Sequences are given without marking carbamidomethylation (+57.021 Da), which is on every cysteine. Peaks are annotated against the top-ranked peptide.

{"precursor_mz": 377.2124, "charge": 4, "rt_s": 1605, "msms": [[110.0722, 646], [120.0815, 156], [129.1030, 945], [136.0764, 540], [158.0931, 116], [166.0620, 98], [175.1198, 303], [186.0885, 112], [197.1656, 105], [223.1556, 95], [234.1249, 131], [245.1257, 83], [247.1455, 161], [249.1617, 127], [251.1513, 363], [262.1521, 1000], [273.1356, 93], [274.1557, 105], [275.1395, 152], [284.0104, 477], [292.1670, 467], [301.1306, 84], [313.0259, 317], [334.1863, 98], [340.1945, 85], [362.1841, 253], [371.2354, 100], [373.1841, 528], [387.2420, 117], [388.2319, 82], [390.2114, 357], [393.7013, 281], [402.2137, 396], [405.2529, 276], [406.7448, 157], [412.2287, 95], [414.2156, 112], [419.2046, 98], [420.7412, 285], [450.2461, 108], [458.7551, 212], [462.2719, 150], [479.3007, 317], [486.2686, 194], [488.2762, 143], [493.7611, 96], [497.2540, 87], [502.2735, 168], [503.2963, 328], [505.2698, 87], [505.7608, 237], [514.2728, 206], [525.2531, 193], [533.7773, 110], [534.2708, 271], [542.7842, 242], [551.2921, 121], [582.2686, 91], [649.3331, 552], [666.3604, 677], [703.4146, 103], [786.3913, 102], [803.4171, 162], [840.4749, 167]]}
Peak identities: 175.1198 y1 +R, 262.1521 y2 +S, 390.2114 y3 +Q, 503.2963 y4 +L, 666.3604 y5 +Y, 803.4171 y6 +H, 402.2137 y6++, 458.7551 y7++ +L, 551.2921 y9++ +GQ, 292.1670 b2 +KY, 405.2529 b3 +L, 462.2719 b4 +G, 703.4146 b6 +QL, 840.4749 b7 +H, 420.7412 b7++, 502.2735 b8++ +Y, 158.0931 y1-NH3, 245.1257 y2-NH3, 373.1841 y3-NH3, 486.2686 y4-NH3, 649.3331 y5-NH3, 786.3913 y6-NH3, 393.7013 y6-NH3++, 450.2461 y7-NH3++, 514.2728 y8-NH3++, 542.7842 y9-NH3++, 274.1557 b2-H2O, 275.1395 b2-NH3, 387.2420 b3-H2O, 412.2287 b7-NH3++, 493.7611 b8-NH3++, 186.0885 int. GQ, 223.1556 int. LH-CO, 251.1513 int. LH, 273.1356 int. HY-CO, 301.1306 int. HY, 414.2156 int. LHY, 110.0722 imm(H), 136.0764 imm(Y)
Proposed peptide: KYLGQLHYLQSR (confident, 99%)
Theoretical neutral mass: 1504.8150 Da
Precursor error: +3.6 ppm
Explained intensity: 67%
Backbone bonds with an ion: 10 of 11
From protein: Tyrosine-protein phosphatase non-receptor type 23 (PTPN23, Q9H3S7)
Protein's organism: Homo sapiens
Order taken from the database: K1-Y2

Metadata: The sample was obtained from Homo sapiens. Protease: trypsin. MS2 fragmentation method: HCD.